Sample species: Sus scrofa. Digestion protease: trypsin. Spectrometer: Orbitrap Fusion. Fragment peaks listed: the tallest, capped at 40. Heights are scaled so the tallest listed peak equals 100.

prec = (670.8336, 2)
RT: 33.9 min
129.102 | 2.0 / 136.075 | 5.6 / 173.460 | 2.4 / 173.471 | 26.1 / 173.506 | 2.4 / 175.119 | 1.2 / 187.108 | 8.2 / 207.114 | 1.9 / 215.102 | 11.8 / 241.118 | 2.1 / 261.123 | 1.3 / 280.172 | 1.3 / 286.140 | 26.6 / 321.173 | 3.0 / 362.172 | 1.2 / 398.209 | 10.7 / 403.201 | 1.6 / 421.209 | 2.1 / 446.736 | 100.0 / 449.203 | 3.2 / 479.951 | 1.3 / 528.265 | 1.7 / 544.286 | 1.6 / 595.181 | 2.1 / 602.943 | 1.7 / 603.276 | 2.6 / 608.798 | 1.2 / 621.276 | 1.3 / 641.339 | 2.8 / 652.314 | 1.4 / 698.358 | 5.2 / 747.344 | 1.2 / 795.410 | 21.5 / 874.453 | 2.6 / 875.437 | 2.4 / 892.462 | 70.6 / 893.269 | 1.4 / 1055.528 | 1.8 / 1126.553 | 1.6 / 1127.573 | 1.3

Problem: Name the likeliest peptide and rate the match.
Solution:
  DVAYPPGPPSNAR | 0.99

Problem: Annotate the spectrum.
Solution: 136.075 is imm. Y, 175.119 is y1, 187.108 is a2, 215.102 is b2, 261.123 is YP internal, 286.140 is b3, 321.173 is y6^2, 398.209 is y8^2, 421.209 is a4, 446.736 is y9^2, 449.203 is b4, 528.265 is y10^2, 544.286 is y5, 641.339 is y6, 698.358 is y7, 795.410 is y8, 874.453 is y9-H2O, 875.437 is y9-NH3, 892.462 is y9, 1055.528 is y10

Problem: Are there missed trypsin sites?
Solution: None were missed.